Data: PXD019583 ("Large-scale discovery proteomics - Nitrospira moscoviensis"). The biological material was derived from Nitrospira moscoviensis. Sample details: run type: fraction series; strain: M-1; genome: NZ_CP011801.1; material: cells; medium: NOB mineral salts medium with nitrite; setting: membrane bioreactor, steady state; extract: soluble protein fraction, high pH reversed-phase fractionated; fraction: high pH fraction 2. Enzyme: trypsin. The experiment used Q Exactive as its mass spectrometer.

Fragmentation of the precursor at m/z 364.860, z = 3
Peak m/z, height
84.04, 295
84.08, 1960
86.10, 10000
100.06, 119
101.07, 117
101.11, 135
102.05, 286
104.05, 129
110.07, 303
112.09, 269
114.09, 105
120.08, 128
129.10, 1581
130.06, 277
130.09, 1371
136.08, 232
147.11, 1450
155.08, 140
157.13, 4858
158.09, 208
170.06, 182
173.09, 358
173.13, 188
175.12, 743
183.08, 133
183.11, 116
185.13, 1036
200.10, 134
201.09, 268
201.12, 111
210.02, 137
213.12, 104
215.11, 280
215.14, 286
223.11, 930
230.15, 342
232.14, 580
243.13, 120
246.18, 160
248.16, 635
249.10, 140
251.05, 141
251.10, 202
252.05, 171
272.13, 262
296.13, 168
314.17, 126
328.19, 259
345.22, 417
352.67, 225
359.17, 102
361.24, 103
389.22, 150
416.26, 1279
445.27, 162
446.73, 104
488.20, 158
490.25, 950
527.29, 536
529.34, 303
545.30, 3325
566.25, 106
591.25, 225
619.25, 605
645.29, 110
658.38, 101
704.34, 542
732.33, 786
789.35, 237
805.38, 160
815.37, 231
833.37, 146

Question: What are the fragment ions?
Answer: y1+ 147.11, y2+ 248.16, y3+ 361.24, y6++ 389.22, y7++ 446.73, y8++ 490.25, b2+ 201.12, b6+ 732.33, y1-H2O+ 129.10, y1-NH3+ 130.09, y2-H2O+ 230.15, b2-H2O+ 183.11, a2+ 173.13, a6+ 704.34, int SDR 359.17, int SDRE 488.20, Imm-E-H2O 84.04, Imm-K-NH3 84.08, Imm-L/I 86.10, Imm-K 101.11, Imm-E 102.05, Imm-M 104.05, Imm-R-NH3 112.09

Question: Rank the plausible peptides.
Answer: LSDREMLTK
Confidence: high
Next best: -

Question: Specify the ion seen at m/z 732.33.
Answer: The peak at m/z 732.33 belongs to b6+, i.e. the first 6 residues (LSDREM), charge 1+.

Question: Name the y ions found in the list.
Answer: y1, y2, y3, y6, y7 and y8.